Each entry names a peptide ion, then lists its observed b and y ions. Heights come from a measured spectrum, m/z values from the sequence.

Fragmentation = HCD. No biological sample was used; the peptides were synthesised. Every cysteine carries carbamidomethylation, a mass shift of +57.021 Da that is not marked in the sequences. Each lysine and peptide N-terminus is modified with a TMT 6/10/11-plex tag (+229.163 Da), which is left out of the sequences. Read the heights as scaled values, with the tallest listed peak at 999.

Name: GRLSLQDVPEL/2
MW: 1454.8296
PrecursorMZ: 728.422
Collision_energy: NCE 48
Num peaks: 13
132.102 80 y1
261.145 50 y2
287.192 60 b1
358.197 150 y3
378.750 60 b5 2+
442.779 310 b6 2+
443.293 190 b2
500.293 999 b7 2+
556.377 20 b3
643.409 50 b4
756.493 90 b5
884.552 90 b6
999.578 350 b7

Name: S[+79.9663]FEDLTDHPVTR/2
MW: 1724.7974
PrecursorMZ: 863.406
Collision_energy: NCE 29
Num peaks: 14
175.119 140 y1
276.167 20 y2
397.169 100 b1
472.288 150 y4
609.347 999 y5
673.280 30 b3
724.374 20 y6
788.307 90 b4
825.421 50 y7
938.505 130 y8
1053.532 50 y9
1117.465 150 b7
1182.575 20 y10
1329.643 40 y11

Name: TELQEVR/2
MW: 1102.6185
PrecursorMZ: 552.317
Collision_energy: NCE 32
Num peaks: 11
175.119 569 y1
274.187 999 y2
331.218 80 b1
403.230 20 y3
460.260 180 b2
573.345 180 b3
644.373 130 y5
701.403 280 b4
773.415 70 y6
830.446 969 b5
929.514 220 b6

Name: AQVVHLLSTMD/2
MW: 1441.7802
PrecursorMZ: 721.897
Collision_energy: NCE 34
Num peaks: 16
265.085 50 y2
301.207 10 b1
366.133 20 y3
382.734 999 b5 2+
429.266 40 b2
439.276 609 b6 2+
453.165 10 y4
495.819 310 b7 2+
528.334 130 b3
539.335 90 b8 2+
589.858 30 b9 2+
627.403 350 b4
679.333 20 y6
764.462 150 b5
816.392 10 y7
877.546 50 b6

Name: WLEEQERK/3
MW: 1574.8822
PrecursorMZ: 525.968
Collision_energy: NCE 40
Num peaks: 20
266.692 290 y2 2+
331.213 40 y3 2+
376.276 929 y1
395.243 420 y4 2+
416.250 839 b1
459.764 480 y5 2+
524.285 140 y6 2+
529.334 809 b2
532.377 60 y2
580.827 470 y7 2+
600.814 80 b7 2+
658.376 999 b3
661.419 30 y3
787.419 559 b4
789.478 60 y4
915.477 180 b5
918.521 60 y5
1044.520 180 b6
1047.563 150 y6
1160.647 190 y7